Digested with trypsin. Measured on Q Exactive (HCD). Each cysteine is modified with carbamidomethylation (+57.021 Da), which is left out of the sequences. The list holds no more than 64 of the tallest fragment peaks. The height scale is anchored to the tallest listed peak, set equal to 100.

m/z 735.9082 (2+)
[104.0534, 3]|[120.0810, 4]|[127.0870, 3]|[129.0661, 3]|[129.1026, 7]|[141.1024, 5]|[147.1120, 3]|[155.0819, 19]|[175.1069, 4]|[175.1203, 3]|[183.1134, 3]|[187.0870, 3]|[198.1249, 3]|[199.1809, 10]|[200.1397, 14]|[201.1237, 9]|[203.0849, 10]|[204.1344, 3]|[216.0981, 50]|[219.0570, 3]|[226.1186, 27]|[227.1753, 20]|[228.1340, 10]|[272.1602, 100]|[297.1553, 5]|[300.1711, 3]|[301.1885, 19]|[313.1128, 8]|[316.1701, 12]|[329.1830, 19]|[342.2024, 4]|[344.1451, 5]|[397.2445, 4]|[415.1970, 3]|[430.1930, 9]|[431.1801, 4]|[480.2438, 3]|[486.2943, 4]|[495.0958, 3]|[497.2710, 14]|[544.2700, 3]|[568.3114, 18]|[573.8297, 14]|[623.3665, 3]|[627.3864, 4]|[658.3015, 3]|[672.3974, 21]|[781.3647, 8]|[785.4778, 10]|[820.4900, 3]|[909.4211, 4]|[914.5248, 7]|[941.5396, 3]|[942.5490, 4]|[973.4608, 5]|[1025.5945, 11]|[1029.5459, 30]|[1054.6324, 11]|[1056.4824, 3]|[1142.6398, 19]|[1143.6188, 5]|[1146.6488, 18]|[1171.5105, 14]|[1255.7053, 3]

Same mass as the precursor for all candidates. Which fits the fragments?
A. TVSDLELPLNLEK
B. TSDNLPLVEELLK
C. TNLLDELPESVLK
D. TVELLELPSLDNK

TNLLDELPESVLK, listed as C. b and y ions matched: 2 for A, 1 for B, 9 for C and 2 for D.

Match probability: 0.99
Explained peaks:
129.1026	y1-18
147.1120	y1
216.0981	b2
301.1885	a3
329.1830	b3
342.2024	int. LLD
672.3974	y6
785.4778	y7
914.5248	y8
1029.5459	y9
1142.6398	y10
1255.7053	y11
Another precursor seems to contribute: NLSDIDLMAPQPGV, charge 2, m/z 735.37; its peaks: y2 175.1069, b2 228.1340, y3 272.1602, b4 430.1930, y5 497.2710, y6 568.3114, b6 658.3015, b9 973.4608